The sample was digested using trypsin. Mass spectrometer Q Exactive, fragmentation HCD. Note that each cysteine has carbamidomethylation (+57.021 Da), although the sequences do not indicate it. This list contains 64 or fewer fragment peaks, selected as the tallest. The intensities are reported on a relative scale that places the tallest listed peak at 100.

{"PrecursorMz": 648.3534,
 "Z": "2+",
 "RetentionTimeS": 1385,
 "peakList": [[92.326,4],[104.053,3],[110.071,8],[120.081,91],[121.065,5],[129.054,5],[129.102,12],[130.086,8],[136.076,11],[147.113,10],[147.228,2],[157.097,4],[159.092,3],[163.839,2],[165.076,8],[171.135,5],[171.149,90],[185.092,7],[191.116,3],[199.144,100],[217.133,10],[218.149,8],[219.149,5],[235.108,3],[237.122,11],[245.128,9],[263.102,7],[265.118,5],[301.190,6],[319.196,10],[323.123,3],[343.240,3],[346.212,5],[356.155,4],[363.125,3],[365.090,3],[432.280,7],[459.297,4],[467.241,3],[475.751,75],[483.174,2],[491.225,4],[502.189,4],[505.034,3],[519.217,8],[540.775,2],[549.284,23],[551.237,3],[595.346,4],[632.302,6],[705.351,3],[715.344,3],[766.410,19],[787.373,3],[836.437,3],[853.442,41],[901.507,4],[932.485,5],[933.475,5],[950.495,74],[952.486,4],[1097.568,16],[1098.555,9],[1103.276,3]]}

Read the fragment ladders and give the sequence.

A neutral mass of 1294.692 Da follows from the precursor at m/z 648.3534 with charge 2+.

y series, reading in from the C-terminus, initial value water plus a proton (19.018):
y1 147.113: +128.095 = K
y2 218.149: +71.036 = A
y3 319.196: +101.047 = T
y4 432.280: +113.084 = L/I
y5 595.346: +163.066 = Y
y7 766.410: +171.064 = a gap that could be G + N
y8 853.442: +87.032 = S
y9 950.495: +97.053 = P
y10 1097.568: +147.073 = F
How far from the last y ion to MH+? 198.13 = a mass that would fit V + V

Starting from a proton (1.007), the b series reads from the N-terminus:
b2 199.144: +198.137 = a mass that would fit V + V
b3 346.212: +147.068 = F

Together the steps give [198.137 Da]FPS[171.064 Da]YLTAK, with each open stretch written as its mass. L stands for leucine or isoleucine, which have the same mass.

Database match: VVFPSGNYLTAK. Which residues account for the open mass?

VV weighs 198.137, for the gap of 198.137.
GN weighs 171.064, for the gap of 171.064.
Calculated mass 1294.692 Da; observed 1294.692 Da.

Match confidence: firm
Labelled peaks:
immonium F	120.081
y1-H2O	129.102
y1-NH3	130.086
immonium Y	136.076
y1	147.113
int PS-CO	157.097
a2	171.149
int PS	185.092
b2	199.144
int FP-CO	217.133
y2	218.149
int FP	245.128
y3-H2O	301.190
y3	319.196
b3	346.212
int PSGN	356.155
y4	432.280
y9-NH3 2+	467.241
y9 2+	475.751
int PSGNY	519.217
y10-NH3 2+	540.775
y10 2+	549.284
y5	595.346
int PSGNYL	632.302
y7	766.410
y8	853.442
y9-H2O	932.485
y9-NH3	933.475
y9	950.495
y10	1097.568